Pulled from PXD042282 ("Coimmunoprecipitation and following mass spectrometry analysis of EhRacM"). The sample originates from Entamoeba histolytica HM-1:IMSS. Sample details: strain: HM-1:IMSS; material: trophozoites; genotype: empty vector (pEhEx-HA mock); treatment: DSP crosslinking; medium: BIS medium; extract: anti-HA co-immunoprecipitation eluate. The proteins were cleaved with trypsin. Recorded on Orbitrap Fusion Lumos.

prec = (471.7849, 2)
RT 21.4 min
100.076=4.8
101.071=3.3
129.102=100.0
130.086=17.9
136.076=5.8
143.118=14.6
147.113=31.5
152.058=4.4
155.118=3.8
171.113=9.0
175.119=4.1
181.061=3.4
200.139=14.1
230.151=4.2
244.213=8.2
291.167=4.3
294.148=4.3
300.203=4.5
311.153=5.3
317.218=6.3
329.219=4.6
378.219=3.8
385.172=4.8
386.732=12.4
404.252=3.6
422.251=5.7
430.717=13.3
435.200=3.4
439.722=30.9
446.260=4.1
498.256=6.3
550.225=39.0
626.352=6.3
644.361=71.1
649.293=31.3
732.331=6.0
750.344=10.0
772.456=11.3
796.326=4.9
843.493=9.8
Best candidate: VAKPTEGIK (firm, 99%)
Modified residues: none
Elemental formula: C42H75N11O13
Calculated mass: 941.5546 Da
Error: +0.7 ppm
Share of listed intensity explained: 59%
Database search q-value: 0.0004
Source protein: 60S ribosomal protein L17, putative (EHI_127330, C4LX05)
Species: Entamoeba histolytica
Observed mass: 941.555 Da
Stretches of unproven order: P4-T5, G7-I8
Peak labels:
m/z 129.102: y1-H2O
m/z 644.361: y6
m/z 147.113: y1
m/z 130.086: y1-NH3
m/z 143.118: a2
m/z 386.732: y7++
m/z 772.456: y7
m/z 843.493: y8
m/z 171.113: b2
m/z 626.352: b6
m/z 498.256: PTEGI internal
m/z 317.218: y3
m/z 422.251: y8++
m/z 385.172: PTEG internal
m/z 446.260: y4
m/z 378.219: y7-NH3++